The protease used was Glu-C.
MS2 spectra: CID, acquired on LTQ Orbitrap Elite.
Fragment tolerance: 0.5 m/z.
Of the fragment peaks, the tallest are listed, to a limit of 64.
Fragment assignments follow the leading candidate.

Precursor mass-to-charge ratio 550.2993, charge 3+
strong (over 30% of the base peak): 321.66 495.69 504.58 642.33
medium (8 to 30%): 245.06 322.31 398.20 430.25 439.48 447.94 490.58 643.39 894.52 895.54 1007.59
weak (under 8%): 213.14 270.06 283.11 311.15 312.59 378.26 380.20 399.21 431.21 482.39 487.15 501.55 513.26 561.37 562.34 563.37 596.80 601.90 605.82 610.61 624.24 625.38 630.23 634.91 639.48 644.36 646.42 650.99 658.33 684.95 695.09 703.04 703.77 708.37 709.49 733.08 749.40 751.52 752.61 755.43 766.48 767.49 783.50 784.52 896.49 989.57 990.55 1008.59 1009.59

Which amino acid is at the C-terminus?
The residue is glutamate (E).

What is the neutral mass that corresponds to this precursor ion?
From (m/z − 1.00728) × 3 we get 1647.876 Da.

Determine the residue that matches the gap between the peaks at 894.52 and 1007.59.
The interval measures 113.07 and matches leucine or isoleucine (L/I), residue mass 113.08.

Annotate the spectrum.
y2 245.06; y6^2 321.66; y7^2 378.26; y4 430.25; y4 13C 431.21; y11^3 or b6-17^2 439.48; b6^2 447.94; b7^2 504.58; y6 642.33; y6 13C 643.39; b11^2 703.04; y7 755.43; b5 766.48; b5 13C 767.49; b6 894.52; b6 13C 895.54; b7-18 989.57; b7 1007.59; b7 13C 1008.59

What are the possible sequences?
WFRIYKIPDGKPE, 99%

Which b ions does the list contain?
b5, b6, b7 and b11.

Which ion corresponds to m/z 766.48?
Assignment for m/z 766.48: b5, i.e. the first 5 residues (WFRIY), charge 1+.

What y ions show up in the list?
y2, y4, y6 and y7.

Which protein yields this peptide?
Inorganic pyrophosphatase (ppa1, P19117), residues 190 to 202.